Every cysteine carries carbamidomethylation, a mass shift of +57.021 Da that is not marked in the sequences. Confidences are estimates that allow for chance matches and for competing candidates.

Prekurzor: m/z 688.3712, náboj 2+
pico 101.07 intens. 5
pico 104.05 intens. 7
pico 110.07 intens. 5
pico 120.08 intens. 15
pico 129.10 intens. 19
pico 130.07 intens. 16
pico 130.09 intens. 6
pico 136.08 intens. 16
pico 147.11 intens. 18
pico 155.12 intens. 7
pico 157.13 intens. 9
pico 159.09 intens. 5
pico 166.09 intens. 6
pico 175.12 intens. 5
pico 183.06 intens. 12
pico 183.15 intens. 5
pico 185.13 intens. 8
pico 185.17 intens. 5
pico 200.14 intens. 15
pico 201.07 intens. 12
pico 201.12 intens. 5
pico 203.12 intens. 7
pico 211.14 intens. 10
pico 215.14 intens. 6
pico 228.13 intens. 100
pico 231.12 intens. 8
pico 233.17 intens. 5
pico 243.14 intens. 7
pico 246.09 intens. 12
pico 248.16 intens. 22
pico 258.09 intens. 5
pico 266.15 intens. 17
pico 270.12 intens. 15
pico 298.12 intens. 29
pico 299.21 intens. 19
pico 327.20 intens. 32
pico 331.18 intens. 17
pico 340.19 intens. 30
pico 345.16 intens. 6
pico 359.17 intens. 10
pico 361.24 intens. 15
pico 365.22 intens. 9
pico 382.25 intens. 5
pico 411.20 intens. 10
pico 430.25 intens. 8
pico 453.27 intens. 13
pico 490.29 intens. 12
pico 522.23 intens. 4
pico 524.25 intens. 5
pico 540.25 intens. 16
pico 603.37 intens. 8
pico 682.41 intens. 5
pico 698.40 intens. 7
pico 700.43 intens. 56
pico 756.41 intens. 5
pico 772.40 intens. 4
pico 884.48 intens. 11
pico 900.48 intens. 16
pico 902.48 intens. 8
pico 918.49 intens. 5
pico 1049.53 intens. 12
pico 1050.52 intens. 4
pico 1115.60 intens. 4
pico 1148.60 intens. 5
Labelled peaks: [(104.05, "immonium M"), (129.10, "y1-H2O"), (130.09, "y1-NH3"), (147.11, "y1"), (159.09, "immonium W"), (183.15, "internal PL-CO"), (200.14, "a3"), (203.12, "internal VM-CO"), (211.14, "internal PL"), (215.14, "internal IT"), (228.13, "b3"), (231.12, "internal VM"), (243.14, "internal LE"), (248.16, "y2"), (299.21, "a4"), (327.20, "b4"), (340.19, "internal PLE"), (361.24, "y3"), (453.27, "internal PLEI"), (490.29, "y4"), (603.37, "y5"), (682.41, "y6-H2O"), (700.43, "y6"), (900.48, "y7-H2O"), (918.49, "y7"), (1049.53, "y8"), (1148.60, "y9")]
Potential peptides:
#1 GGIVMW[+31.9898]PLEITK (confidence 0.85)
Mods: dioxidation on W6
Chemical formula: C63H102N14O18S
Calculated monoisotopic mass: 1374.7217 Da
Mass error: +4.4 ppm
Bond coverage: 9 of 11
Source protein: Butyryl-CoA:acetate CoA-transferase (ANACAC_01149, B0MC58)

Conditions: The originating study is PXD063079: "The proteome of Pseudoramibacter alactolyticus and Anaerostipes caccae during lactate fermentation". Species in the dataset: Anaerostipes caccae and Pseudoramibacter alactolyticus. Recorded for this sample: material: cells; time: mid-exponential phase. enzyme=trypsin. Mass spectrometer Q Exactive, fragmentation HCD.